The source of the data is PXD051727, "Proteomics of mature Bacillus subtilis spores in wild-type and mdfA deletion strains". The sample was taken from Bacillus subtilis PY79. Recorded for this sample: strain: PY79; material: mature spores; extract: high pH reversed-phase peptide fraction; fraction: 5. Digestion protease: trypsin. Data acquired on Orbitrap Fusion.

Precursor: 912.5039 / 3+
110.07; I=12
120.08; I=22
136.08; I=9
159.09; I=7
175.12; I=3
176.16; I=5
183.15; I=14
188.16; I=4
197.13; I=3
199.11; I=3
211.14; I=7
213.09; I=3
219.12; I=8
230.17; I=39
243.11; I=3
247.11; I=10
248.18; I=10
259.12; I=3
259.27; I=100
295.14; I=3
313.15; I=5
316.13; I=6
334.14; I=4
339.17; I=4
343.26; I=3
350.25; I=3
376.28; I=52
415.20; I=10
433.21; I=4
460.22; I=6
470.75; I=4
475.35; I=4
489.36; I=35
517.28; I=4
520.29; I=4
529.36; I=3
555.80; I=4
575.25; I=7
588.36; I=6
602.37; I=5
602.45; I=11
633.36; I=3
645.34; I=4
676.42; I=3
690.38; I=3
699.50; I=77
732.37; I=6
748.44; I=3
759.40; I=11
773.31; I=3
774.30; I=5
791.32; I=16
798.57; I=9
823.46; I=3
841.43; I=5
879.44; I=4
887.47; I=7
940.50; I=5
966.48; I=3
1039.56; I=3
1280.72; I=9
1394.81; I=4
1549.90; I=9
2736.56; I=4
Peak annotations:
m/z 376.28: y1 +K(tmt)
m/z 489.36: y2 +I
m/z 602.45: y3 +I
m/z 699.50: y4 +P
m/z 350.25: y4^2
m/z 798.57: y5 +V
m/z 247.11: b2 +M(ox)V
m/z 334.14: b3 +S
m/z 433.21: b4 +V
m/z 887.47: b8
m/z 316.13: b3-H2O
m/z 415.20: b4-H2O
m/z 823.46: b8-CH4SO
m/z 219.12: a2
m/z 295.14: int. PTN-H2O
m/z 313.15: int. PTN
m/z 460.22: int. PTNF
m/z 575.25: int. PTNFD
m/z 120.08: imm F
m/z 230.17: tag ion
Call: M(ox)VSVIQNVPTNFDTDLFVPIIK(tmt)
Probability correct: 0.90
Modified residues: oxidation on M1 and a TMT 6/10/11-plex tag on K22
Elemental formula: C123[13C]4H204N27[15N]O36S
Mass error: +2.9 ppm
Bonds covered: 9 of 21
Protein: Alanine--tRNA ligase (alaS, O34526)
Residues: 234-255
Organism: Bacillus subtilis
Measured neutral mass: 2734.490 Da
Order not shown by the fragments: M1-V2, I5-V8, P9-F17